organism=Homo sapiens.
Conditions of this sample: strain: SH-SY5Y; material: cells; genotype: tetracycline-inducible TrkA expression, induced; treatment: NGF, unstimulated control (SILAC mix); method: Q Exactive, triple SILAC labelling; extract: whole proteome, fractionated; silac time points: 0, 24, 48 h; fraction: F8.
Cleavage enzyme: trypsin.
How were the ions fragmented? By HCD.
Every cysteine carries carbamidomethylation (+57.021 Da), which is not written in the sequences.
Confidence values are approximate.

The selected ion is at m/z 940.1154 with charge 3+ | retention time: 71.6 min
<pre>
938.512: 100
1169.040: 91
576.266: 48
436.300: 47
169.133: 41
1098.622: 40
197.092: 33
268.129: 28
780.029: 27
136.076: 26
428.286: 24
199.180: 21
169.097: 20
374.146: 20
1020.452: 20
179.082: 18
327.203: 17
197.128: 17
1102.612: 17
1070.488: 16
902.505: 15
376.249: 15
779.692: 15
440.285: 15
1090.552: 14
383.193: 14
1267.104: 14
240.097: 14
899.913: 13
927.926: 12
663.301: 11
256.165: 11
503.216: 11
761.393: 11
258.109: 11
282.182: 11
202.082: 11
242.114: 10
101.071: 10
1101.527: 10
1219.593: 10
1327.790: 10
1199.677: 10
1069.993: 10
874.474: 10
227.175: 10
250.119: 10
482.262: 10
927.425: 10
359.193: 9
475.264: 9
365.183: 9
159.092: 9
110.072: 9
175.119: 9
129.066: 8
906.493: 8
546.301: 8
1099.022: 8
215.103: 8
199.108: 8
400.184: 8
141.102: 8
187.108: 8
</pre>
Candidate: (ac)-ATAPVPTVGEGYGYGHESELSQASAAAR
Chance of being right: 0.99
Other contenders: none
Modifications: acetylation on the N-terminus | Error: +1.3 ppm | Intensity explained: 35% | Species: Homo sapiens | Residues the ladder does not order: A1-T2, P6-T7, G9-E10, G11-H16, S18-E19, S21-Q22, S24-A27
Annotated peaks:
ion	m/z
Q immonium	101.071
H immonium	110.072
Y immonium	136.076
y1	175.119
a2	187.108
b2-H2O	197.092
b2	215.103
b3-H2O	268.129
b4-H2O	365.183
b4	383.193
y5	475.264
b5	482.262
y6	546.301
y8	761.393
y9	874.474
y18^2	927.425
y18^2 isotope	927.926
y20^2	1020.452
y21^2	1069.993
y21^2 isotope	1070.488
y11	1090.552
y23^2	1169.040
y12	1219.593
y25^2	1267.104